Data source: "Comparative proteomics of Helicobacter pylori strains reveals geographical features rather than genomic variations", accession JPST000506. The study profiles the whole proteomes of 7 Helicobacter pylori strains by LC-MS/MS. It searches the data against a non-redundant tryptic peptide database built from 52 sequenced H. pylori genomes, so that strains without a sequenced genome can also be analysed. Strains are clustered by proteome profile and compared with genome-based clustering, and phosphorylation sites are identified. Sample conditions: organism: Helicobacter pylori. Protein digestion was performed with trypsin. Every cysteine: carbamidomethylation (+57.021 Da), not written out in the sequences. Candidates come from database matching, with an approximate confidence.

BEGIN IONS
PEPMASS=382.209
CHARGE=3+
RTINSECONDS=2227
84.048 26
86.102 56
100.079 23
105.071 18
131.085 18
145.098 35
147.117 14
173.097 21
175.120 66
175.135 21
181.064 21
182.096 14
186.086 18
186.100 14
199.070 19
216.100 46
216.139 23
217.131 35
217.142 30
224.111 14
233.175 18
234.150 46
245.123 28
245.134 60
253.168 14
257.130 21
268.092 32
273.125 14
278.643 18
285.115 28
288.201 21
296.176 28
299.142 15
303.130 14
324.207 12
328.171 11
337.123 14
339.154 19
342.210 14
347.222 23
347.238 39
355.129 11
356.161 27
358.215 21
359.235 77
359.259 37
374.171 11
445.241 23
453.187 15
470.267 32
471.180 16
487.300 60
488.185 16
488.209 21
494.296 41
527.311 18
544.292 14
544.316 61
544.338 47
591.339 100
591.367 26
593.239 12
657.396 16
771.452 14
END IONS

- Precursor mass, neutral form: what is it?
  A neutral mass of 1143.605 Da follows from (m/z − 1.00728) × 3.

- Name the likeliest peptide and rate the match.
  SQSANLGQAIR
Confidence: confident, 99%
Also possible: none found

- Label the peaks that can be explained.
  359.235 is y3, 175.120 is y1, 544.316 is y5, 487.300 is y4, 216.100 is b2, 470.267 is y4-NH3, 285.115 is b3-H2O, 356.161 is b4-H2O, 288.201 is y2, 488.209 is b5, 199.070 is b2-NH3, 471.180 is b5-NH3, 657.396 is y6, 303.130 is b3, 342.210 is y3-NH3, 771.452 is y7, 374.171 is b4

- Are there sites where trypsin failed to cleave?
  Count: 0.

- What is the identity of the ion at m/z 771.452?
  The ion at m/z 771.452 is y7, corresponding to the last 7 residues (NLGQAIR), charge 1+.